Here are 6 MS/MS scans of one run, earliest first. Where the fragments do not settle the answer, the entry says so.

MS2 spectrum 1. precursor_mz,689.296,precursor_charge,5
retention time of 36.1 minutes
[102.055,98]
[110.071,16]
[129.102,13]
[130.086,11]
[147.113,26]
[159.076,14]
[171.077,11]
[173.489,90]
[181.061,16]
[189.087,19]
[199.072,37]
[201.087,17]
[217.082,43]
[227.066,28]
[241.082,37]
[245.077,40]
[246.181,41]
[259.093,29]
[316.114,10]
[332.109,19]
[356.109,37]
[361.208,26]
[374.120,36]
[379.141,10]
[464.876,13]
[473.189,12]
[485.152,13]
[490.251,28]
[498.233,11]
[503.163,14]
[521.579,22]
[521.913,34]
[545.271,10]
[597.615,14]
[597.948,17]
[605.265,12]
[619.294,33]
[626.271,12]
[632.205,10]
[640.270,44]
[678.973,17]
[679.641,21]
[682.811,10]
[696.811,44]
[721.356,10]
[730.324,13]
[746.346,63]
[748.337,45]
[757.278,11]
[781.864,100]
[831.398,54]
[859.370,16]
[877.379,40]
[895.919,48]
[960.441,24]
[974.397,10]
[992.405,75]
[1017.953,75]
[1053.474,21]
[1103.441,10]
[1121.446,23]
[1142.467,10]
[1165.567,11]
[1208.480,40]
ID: C(+119.00)GSGPVHISGQHLVAVEEDAESEDEEEEDVK
Posterior probability: 0.80
Other possibilities: none
Explained peaks:
781.864: b15(2+)
102.055: immonium E
1017.953: b19(2+)
992.405: y8
746.346: b14(2+)
831.398: b16(2+)
895.919: b17(2+)
748.337: y6
640.270: b12(2+)
696.811: b13(2+)
217.082: internal ES
246.181: y2
245.077: internal ED
877.379: y7
1208.480: y10
199.072: internal ES-H2O
356.109: internal EED-H2O
241.082: internal EE-H2O
374.120: internal EED
521.913: b15(3+) isotope
619.294: y5
259.093: internal EE
490.251: y4
227.066: internal ED-H2O
147.113: y1
361.208: y3
960.441: b18(2+)
1121.446: y9
521.579: b15(3+)
1053.474: b20(2+)
332.109: internal SED
189.087: internal ES-CO
597.948: b17(3+) isotope
678.973: b19(3+)
201.087: internal AE
859.370: y7-H2O
110.071: immonium H
503.163: internal EDEE
597.615: b17(3+)
129.102: y1-H2O
464.876: b13(3+)
730.324: y6-H2O
473.189: internal VEED
130.086: y1-NH3
757.278: b7
379.141: b7(2+)
316.114: internal EDA
1103.441: y9-H2O
974.397: y8-H2O
1142.467: b11

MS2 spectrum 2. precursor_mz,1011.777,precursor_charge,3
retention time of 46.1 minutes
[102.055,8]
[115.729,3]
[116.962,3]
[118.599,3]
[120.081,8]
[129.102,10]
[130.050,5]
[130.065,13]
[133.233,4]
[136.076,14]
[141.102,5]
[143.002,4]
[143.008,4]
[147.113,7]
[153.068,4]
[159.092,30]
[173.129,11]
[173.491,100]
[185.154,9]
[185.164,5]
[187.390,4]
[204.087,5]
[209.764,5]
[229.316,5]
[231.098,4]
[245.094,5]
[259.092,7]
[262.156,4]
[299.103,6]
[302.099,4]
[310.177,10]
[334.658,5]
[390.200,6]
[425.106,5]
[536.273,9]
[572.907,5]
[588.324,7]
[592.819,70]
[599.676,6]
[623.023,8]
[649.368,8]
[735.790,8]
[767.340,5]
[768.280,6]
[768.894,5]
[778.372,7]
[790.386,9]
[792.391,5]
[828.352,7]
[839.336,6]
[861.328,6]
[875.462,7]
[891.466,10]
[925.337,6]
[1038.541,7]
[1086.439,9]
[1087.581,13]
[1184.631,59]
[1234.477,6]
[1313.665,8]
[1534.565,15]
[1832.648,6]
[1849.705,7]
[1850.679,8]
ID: K(+57.02)PEDWDEEM(+15.99)DGEWEPPVIQNPEYK
Posterior probability: 0.10
Other possibilities: KPE(+57.02)DWDEEM(+15.99)DGEWEPPVIQNPEYK, probability 0.05; (+57.02)-KPEDWDEEM(+15.99)DGEWEPPVIQNPEYK, probability 0.05; KPEDWD(+57.02)EEM(+15.99)DGEWEPPVIQNPEYK, probability 0.05
Explained peaks (top candidate):
592.819: y10(2+)
1184.631: y10
159.092: immonium W
1534.565: b12
136.076: immonium Y
1087.581: y9
891.466: y7
310.177: y2
129.102: y1-H2O
536.273: y4
1086.439: b8
649.368: internal PPVIQN
102.055: immonium E
1313.665: y11
147.113: y1
778.372: y6
1849.705: b14
828.352: b6
259.092: internal EE
1832.648: b14-NH3
925.337: b14(2+)
231.098: internal EE-CO
302.099: internal DGE

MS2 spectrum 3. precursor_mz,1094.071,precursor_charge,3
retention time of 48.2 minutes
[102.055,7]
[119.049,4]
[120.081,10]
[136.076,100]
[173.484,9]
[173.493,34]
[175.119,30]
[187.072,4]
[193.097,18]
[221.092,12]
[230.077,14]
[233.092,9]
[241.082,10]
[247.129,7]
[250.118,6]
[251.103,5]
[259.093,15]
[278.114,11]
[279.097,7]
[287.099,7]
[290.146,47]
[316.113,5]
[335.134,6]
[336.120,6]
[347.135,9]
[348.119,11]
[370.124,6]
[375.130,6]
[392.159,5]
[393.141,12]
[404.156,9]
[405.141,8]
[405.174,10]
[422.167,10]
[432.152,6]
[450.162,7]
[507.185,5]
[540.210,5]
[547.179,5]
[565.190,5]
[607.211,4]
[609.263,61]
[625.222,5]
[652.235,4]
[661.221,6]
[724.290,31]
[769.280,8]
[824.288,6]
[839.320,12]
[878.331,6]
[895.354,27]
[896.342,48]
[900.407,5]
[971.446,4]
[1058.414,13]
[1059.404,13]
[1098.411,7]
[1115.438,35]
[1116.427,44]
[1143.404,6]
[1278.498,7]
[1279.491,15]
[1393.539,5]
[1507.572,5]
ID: GGDGYDGGYGGFDDYGGYNNYGYGN(+0.98)DGFDDR
Posterior probability: 0.98
Other possibilities: none
Residues whose order the peaks leave open: G1-D3, G7-Y18, G27-F28
Explained peaks:
136.076: immonium Y
609.263: y5
896.342: y8
290.146: y2
1116.427: y10
724.290: y6
175.119: y1
193.097: internal GY-CO
1279.491: y11
230.077: b3
1059.404: y9
221.092: internal GY
393.141: internal GDGY
839.320: y7
278.114: internal YN
422.167: a5
120.081: immonium F
405.174: y3
450.162: b5
279.097: internal YD
287.099: b4
1098.411: y10-H2O
878.331: y8-H2O
250.118: internal YN-CO
824.288: b9-H2O
335.134: internal GYN
661.221: b8-H2O
336.120: internal DGY
432.152: b5-H2O
565.190: b6
392.159: internal YNN
251.103: internal YD-CO
1507.572: y13
1393.539: y12
547.179: b6-H2O

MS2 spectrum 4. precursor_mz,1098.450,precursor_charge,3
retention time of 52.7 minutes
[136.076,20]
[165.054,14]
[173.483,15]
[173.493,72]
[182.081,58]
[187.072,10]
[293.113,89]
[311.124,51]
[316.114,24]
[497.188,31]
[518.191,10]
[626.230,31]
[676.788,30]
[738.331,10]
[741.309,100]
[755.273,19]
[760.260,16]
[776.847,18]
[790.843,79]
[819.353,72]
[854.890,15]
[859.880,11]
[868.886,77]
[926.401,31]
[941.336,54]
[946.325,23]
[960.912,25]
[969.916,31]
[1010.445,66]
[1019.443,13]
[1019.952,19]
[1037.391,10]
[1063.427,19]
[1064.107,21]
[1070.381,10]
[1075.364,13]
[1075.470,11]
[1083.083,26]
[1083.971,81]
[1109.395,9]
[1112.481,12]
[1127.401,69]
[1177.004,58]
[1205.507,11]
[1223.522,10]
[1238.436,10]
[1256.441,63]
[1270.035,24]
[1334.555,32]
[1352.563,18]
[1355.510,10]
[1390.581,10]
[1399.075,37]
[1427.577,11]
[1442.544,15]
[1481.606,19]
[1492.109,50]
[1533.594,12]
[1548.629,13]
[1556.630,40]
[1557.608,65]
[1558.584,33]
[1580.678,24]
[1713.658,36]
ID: EDMAALEK(+57.02)DYEEVGVDSVEGEGEEEGEEY
Posterior probability: 0.55
Other possibilities: EDMAALE(+57.02)KDYEEVGVDSVEGEGEEEGEEY, probability 0.05; EDMAALEKD(+57.02)YEEVGVDSVEGEGEEEGEEY, probability 0.05
Explained peaks (top candidate):
741.309: b12(2+)
293.113: y2-H2O
1083.971: b19(2+)
790.843: b13(2+)
868.886: b15(2+)
819.353: b14(2+)
1127.401: y10
1010.445: b18-H2O(2+)
1256.441: y11
1177.004: b21(2+)
182.081: y1
941.336: y8
311.124: y2
1492.109: b27(2+)
1556.630: b28(2+)
1399.075: b25(2+)
1713.658: y16
1334.555: b24(2+)
926.401: b16(2+)
969.916: b17(2+)
626.230: y5
497.188: y4
676.788: b11(2+)
960.912: b17-H2O(2+)
1270.035: b23(2+)
1580.678: b13
316.114: internal EGE
136.076: immonium Y
1481.606: b12
1019.952: b18(2+) isotope
755.273: y6
1352.563: b11
1442.544: y13
1019.443: b18(2+)
1112.481: b20(2+)
859.880: b15-H2O(2+)
1427.577: b26(2+)
1205.507: b22(2+)
518.191: b5
1238.436: y11-H2O
187.072: internal EG
1070.381: y9
1223.522: b10
1355.510: y12
1109.395: y10-H2O

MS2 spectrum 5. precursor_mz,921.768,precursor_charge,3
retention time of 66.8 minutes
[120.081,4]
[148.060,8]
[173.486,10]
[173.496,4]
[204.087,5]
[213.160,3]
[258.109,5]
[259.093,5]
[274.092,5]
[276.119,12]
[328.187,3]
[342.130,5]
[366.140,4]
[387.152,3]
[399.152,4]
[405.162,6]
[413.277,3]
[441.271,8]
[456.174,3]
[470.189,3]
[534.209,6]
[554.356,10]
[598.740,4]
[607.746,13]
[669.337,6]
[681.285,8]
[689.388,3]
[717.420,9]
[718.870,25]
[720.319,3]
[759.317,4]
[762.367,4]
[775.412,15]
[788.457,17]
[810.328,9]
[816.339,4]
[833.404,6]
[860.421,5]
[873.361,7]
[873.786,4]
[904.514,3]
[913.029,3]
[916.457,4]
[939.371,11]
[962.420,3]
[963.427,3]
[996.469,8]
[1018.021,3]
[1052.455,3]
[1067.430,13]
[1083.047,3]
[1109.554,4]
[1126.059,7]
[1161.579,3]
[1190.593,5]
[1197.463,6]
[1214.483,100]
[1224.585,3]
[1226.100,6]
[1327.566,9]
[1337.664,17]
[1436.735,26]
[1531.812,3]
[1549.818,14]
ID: IVDILYATDEGFVIPDEGGPQEEQE
Posterior probability: 0.99
Other possibilities: none
Residues whose order the peaks leave open: I1-V2, T8-G11, P15-E17, P20-Q21
Explained peaks:
1214.483: y11
1436.735: b13
1337.664: b12
788.457: b7
1549.818: b14
276.119: y2
554.356: b5
717.420: b6
1327.566: y12
441.271: b4
148.060: y1
873.361: y8
534.209: y4
405.162: y3
1197.463: y11-NH3
1190.593: b11
259.093: y2-NH3
342.130: internal PDE
258.109: y2-H2O
120.081: immonium F
759.317: y6
816.339: y7
399.152: internal PDEG
456.174: internal PDEGG
213.160: b2
1531.812: b14-H2O
387.152: y3-H2O
328.187: b3
413.277: a4

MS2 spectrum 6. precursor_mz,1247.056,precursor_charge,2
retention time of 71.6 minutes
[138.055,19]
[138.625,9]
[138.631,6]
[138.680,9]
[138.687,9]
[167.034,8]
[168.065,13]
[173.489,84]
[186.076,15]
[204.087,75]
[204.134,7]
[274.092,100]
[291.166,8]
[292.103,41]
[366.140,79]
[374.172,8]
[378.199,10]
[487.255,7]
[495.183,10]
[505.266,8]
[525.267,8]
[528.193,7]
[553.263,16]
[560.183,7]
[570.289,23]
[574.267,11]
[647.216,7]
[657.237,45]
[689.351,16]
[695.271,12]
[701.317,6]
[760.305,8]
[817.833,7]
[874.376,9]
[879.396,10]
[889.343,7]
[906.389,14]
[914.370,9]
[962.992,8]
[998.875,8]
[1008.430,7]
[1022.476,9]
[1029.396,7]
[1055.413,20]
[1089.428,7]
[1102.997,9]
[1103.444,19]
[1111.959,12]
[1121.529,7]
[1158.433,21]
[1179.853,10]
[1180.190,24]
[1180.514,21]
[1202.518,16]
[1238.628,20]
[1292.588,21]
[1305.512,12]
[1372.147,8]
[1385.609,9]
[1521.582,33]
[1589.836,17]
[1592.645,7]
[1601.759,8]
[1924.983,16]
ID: SLQENEEEEIGNLELAWDM(+15.99)LD
Posterior probability: 0.60
Other possibilities: SLQENEEEEIGNLELAW(+15.99)DMLD, probability 0.05
Explained peaks (top candidate):
1292.588: y11
695.271: y5
879.396: y7
1008.430: y8
1121.529: y9
701.317: b6

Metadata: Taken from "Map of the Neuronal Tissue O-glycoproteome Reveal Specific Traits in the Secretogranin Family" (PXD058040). Species sampled: Homo sapiens. Sample conditions: strain: SH-SY5Y; material: conditioned culture medium (secretome); genotype: wild type; medium: serum-free RPMI. Protease used: trypsin. Data were collected with HCD fragmentation on Orbitrap Fusion.